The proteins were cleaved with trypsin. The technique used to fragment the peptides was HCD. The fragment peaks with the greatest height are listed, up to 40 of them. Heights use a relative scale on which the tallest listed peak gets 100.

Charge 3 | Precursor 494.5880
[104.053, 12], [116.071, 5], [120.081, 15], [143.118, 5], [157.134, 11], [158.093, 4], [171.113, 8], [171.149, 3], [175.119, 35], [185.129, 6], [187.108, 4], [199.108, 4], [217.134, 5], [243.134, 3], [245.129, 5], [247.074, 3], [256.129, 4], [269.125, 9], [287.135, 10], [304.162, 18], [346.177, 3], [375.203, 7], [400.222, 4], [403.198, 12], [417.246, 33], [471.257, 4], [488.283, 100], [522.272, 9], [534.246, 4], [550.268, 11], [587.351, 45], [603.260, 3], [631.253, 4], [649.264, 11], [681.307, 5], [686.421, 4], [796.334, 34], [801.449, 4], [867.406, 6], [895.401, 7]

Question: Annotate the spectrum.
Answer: 104.053 Imm-M | 120.081 Imm-F | 143.118 VA-CO internal | 157.134 AI-CO internal | 158.093 y1-NH3 | 171.113 VA internal | 175.119 y1 | 185.129 AI internal | 199.108 PT internal | 217.134 a2 | 243.134 IE internal | 245.129 b2 | 247.074 MD internal | 256.129 PTG internal | 287.135 y2-NH3 | 304.162 y2 | 346.177 b3 | 375.203 a4 | 400.222 y3-NH3 | 403.198 b4 | 417.246 y3 | 471.257 y4-NH3 | 488.283 y4 | 522.272 a5 | 550.268 b5 | 587.351 y5 | 649.264 PTGFMD internal | 681.307 b6 | 686.421 y6 | 796.334 b7 | 801.449 y7 | 867.406 a8 | 895.401 b8

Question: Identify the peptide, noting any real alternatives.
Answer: FPTGFMDVVAIER, probability 99%

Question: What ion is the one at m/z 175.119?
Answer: Ion: y1. m/z: 175.119. Corresponds to the last residue (R), charge 1+.